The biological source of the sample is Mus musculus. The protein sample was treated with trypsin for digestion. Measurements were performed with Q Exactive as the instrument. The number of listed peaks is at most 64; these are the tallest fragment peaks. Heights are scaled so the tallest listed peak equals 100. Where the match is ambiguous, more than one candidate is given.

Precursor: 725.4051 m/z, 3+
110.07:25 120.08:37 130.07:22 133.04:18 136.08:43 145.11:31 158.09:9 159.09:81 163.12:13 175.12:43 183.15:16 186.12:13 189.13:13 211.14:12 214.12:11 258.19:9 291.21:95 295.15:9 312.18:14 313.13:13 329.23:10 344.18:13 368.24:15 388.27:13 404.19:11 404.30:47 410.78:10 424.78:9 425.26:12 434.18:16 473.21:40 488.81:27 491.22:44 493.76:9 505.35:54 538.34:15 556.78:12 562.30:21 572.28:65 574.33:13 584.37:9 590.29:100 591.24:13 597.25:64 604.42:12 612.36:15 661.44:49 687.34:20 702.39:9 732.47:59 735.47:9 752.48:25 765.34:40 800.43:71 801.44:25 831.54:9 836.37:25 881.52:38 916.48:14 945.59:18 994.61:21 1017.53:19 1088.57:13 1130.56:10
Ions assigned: 291.21: y1 +K(itraq4) | 404.30: y2 +L | 505.35: y3 +T | 604.42: y4 +V | 661.44: y5 +G | 732.47: y6 +A | 831.54: y7 +V | 945.59: y8 +N | 404.19: b3 +(itraq4)-GDS | 491.22: b4 +S | 590.29: b5 +V | 687.34: b6 +P | 800.43: b7 +I | 1130.56: b10 +WSG | 473.21: b4-H2O | 572.28: b5-H2O | 562.30: a5 | 183.15: PI-CO internal | 186.12: VN-CO internal | 211.14: PI internal | 214.12: VN internal | 159.09: imm. W | 145.11: cleaved tag
Peptide matches:
1) (itraq4)-GDSSVPIWSGVNVAGVTLK(itraq4) [very strong, 99%]
Share of listed intensity explained: 53%
Backbone bonds with an ion: 14 of 18
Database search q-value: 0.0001
Protein: L-lactate dehydrogenase C chain (Ldhc, P00342)
Protein positions: 194-212
Organism: Mus musculus